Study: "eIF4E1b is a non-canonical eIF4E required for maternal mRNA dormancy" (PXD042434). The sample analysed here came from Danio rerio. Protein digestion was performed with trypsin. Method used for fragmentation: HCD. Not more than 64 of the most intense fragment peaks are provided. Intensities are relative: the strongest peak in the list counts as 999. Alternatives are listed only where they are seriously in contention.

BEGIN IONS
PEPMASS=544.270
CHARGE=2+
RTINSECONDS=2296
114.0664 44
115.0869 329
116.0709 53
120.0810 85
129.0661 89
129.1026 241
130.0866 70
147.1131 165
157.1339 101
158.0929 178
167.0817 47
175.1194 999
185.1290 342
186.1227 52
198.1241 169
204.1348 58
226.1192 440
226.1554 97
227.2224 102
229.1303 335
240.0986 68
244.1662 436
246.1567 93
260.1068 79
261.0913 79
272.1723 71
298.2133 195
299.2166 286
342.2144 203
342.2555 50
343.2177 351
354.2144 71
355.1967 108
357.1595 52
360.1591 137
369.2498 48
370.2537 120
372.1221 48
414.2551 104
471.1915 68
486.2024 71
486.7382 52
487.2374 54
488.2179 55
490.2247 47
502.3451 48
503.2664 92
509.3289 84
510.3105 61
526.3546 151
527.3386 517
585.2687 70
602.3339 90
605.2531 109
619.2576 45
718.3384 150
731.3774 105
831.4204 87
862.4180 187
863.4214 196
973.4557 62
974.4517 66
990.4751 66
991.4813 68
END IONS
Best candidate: PQMEVMQPK (confidence 0.99)
Chemical formula: C46H78N12O14S2 | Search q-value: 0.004 | From protein: OCIA domain-containing protein 1 (ociad1, Q6NYD7) | Organism: Danio rerio | Measured neutral mass: 1086.525 Da | Residues whose order the peaks leave open: M6-Q7
Peak annotations:
mz,ion
129.1026,y1-H2O
130.0866,y1-NH3
147.1131,y1
198.1241,a2
226.1192,b2
226.1554,y2-H2O
244.1662,y2
354.2144,y3-H2O
355.1967,y3-NH3
357.1595,b3
360.1591,internal MEV
486.2024,b4
486.7382,y8-H2O^2+
487.2374,y8-H2O^2+ 13C
488.2179,internal QMEV
503.2664,y4
585.2687,b5
602.3339,y5
731.3774,y6
862.4180,y7
863.4214,y7 13C
973.4557,y8-NH3
974.4517,y8-NH3 13C
990.4751,y8
991.4813,y8 13C